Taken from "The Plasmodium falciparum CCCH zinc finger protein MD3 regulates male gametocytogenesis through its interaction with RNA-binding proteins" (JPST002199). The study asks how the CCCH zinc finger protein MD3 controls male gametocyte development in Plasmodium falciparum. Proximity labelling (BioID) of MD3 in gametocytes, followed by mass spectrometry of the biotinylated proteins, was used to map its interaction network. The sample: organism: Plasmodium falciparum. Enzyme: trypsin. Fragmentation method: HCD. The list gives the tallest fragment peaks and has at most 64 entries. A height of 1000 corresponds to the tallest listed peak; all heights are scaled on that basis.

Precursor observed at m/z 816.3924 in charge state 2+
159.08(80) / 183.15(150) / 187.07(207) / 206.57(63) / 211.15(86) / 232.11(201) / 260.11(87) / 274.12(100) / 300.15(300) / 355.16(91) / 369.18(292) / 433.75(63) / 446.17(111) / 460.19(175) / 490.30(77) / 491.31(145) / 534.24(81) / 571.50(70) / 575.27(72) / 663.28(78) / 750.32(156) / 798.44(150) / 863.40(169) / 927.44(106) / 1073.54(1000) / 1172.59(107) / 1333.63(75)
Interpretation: DAIC(cam)VPILSEEEEK [0.99]
Share of listed intensity explained: 64%
Bond coverage: 8 of 13
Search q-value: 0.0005
Residues whose order the peaks leave open: D1-A2, P6-I7, E11-K14
Marked peaks:
a2	159.08
b2	187.07
internal-C(cam)V-CO	232.11
internal-C(cam)V	260.11
internal-IC(cam)	274.12
b3	300.15
b4	460.19
y4	534.24
y5	663.28
y6	750.32
y7	863.40
y9	1073.54
y10	1172.59